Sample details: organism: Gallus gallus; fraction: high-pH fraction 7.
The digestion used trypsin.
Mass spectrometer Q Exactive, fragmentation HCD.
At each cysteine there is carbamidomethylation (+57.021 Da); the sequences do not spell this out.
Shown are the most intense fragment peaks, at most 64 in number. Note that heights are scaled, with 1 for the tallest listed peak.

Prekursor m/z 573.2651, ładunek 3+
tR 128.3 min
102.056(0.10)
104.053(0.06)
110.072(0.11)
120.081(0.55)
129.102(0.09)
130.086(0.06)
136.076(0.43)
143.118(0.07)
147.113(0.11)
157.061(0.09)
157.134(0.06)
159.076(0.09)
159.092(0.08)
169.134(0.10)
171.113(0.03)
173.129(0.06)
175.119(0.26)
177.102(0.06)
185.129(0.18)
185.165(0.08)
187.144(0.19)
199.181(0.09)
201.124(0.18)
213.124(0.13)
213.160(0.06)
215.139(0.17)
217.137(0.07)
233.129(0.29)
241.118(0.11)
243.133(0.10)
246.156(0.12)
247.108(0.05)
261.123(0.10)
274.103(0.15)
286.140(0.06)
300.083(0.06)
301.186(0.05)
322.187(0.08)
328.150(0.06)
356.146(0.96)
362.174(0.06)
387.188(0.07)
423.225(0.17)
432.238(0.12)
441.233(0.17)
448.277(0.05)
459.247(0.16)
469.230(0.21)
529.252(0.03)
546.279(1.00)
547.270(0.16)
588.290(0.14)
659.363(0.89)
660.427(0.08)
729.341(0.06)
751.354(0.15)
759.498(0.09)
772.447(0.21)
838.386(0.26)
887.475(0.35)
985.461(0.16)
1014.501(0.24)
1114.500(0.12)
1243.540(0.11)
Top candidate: PYTLEEFSYEHFR
Confidence: 99%
Also possible: -
Calculated monoisotopic mass: 1716.7784 Da | Precursor mass error: -2.9 ppm | Matched intensity: 29% | Bond coverage: 11 of 12 | Source protein: Myosin VIIB (MYO7B, A0A8V0ZXA1) | Species: Gallus gallus | Precursor neutral mass: 1716.773 Da | Residues the ladder does not order: P1-Y2
Explained peaks: imm(E) 102.056, imm(H) 110.072, imm(F) 120.081, imm(Y) 136.076, y1 175.119, a2 233.129, b2 261.123, y2 322.187, b3 362.174, y3 459.247, y4 588.290, y11^2 729.341, y5 751.354, y6 838.386, y7 985.461, y8 1114.500, y9 1243.540